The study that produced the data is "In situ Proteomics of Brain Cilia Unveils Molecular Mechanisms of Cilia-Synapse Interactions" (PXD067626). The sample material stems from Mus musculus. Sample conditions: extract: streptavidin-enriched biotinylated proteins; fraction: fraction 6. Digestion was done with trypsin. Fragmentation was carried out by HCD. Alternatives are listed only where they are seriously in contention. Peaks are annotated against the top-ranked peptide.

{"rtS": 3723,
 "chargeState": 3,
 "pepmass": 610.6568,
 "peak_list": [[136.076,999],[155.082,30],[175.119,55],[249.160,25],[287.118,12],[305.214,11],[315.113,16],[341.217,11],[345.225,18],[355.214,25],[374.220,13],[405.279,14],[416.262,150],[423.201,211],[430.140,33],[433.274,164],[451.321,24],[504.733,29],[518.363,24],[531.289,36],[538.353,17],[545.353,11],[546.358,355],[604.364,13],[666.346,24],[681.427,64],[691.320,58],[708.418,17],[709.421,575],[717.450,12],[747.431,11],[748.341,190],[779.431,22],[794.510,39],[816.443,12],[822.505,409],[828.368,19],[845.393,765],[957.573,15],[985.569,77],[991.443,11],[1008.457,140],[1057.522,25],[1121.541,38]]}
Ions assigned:
| m/z | ion |
|---|---|
| 175.119 | y1 |
| 345.225 | y3 |
| 416.262 | y4 |
| 531.289 | y5 |
| 691.320 | y6 |
| 748.341 | y7 |
| 845.393 | y8 |
| 423.201 | y8++ |
| 1008.457 | y9 |
| 504.733 | y9++ |
| 1121.541 | y10 |
| 433.274 | b1 |
| 546.358 | b2 |
| 709.421 | b3 |
| 822.505 | b4 |
| 985.569 | b5 |
| 828.368 | y8-NH3 |
| 405.279 | a1 |
| 518.363 | a2 |
| 681.427 | a3 |
| 794.510 | a4 |
| 957.573 | a5 |
| 155.082 | internal PG |
| 315.113 | internal PGC[Carbamidomethyl] |
| 430.140 | internal PGC[Carbamidomethyl]D |
| 136.076 | immonium Y |
| 305.214 | cleaved tag |
Top candidate: [TMTpro]-QLYIYPGC[Carbamidomethyl]DAGIR [confident, 99%]
Formula: C76[13C]7H129N19[15N]2O23S; Explained intensity: 94%; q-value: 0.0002; Protein match: Neurobeachin (Nbea, Q9EPN1); Species: Mus musculus; Precursor neutral mass: 1828.949 Da